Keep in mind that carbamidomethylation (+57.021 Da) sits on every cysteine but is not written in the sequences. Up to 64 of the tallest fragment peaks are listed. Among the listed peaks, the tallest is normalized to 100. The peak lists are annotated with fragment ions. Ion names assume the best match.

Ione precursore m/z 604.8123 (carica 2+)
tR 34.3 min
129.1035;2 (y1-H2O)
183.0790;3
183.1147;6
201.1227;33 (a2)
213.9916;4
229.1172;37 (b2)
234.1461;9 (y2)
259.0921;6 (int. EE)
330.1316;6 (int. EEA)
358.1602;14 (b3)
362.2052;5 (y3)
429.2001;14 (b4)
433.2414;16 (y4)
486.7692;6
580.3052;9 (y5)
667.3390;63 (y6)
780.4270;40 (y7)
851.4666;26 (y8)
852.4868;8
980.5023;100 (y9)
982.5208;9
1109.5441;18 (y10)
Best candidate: VEEALSFAQSK [99%]
Chemical formula: C53H85N13O19
Share of listed intensity explained: 92%
Protein: Houki (Hou, Q9VWS1)
Protein positions: 118-128
Protein's organism: Drosophila melanogaster
Stretches of unproven order: S10-K11

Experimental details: In terms of species, the sample is from Drosophila melanogaster. Experimental condition: strain: S2 cells; material: nuclear extract; extract: immunoprecipitation eluate. Proteolytic enzyme: trypsin. Run on Orbitrap Fusion Lumos.